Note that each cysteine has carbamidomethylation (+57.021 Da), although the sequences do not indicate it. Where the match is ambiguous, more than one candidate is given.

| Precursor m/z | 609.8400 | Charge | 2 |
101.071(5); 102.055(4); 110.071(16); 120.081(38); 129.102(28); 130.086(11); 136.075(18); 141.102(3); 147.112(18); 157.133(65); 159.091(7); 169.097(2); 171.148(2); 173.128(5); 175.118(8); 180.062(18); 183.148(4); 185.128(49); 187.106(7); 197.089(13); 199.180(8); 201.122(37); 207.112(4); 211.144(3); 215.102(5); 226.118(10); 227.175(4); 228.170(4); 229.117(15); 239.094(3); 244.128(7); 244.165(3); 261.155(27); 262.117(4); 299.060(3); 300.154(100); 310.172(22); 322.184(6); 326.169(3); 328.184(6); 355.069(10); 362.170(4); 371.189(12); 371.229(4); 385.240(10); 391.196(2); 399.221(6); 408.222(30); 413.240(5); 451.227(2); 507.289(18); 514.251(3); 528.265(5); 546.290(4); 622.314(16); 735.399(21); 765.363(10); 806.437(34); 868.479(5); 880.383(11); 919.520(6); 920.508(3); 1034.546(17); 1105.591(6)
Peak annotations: 120.081 -> immonium F, 129.102 -> y1-H2O+, 130.086 -> y1-NH3+, 147.112 -> y1+, 157.133 -> a2+, 185.128 -> b2+, 187.106 -> int. DV-CO, 201.122 -> int. DI-CO, 215.102 -> int. DV, 229.117 -> int. DI, 244.128 -> y2-NH3+, 261.155 -> y2+, 262.117 -> int. FN, 300.154 -> b3+, 328.184 -> int. LDV, 362.170 -> int. DVF, 371.189 -> int. ADIA, 385.240 -> a4+, 391.196 -> y3-NH3+, 399.221 -> int. ALDV, 408.222 -> y3+, 413.240 -> b4+, 507.289 -> y4+, 622.314 -> y5+, 735.399 -> y6+, 806.437 -> y7+, 919.520 -> y8+, 1034.546 -> y9+, 1105.591 -> y10+
Best match: IADIALDVFNK, 0.99
Mods: none; Error: -0.1 ppm; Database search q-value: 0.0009

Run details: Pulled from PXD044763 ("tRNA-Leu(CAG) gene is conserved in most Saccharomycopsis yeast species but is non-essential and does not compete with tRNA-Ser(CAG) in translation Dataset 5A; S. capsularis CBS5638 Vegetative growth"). The analysed material came from Saccharomycopsis capsularis. Proteins were subjected to digestion with trypsin. The spectra were recorded on Q Exactive. Fragment peaks have been charge-reduced to 1+ wherever their charge could be determined.